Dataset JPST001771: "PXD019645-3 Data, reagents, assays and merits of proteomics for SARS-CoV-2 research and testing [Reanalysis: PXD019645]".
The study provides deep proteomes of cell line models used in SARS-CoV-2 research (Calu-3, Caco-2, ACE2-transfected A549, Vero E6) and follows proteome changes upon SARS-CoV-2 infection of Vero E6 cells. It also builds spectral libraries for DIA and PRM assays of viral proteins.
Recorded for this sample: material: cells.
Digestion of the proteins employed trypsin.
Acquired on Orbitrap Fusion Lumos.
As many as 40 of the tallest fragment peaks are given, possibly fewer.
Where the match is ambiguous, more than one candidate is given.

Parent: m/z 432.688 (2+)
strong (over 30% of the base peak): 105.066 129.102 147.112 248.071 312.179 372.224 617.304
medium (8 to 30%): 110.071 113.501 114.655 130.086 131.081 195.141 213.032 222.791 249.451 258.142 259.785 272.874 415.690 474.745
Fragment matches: y(1) +K 147.112; y(3) +PQ 372.224; y(5) +MN 617.304; b(2) +SC[Carbamidomethyl] 248.071; y(1)-H2O 129.102; y(1)-NH3 130.086; y(2)-NH3 258.142
Peptide call: SC[Carbamidomethyl]MNPQK (strong, 90%)
Modified residues: carbamidomethylation on C2 | Theoretical neutral mass: 863.3630 Da | Explained intensity: 44% | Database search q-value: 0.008 | Measured neutral mass: 863.361 Da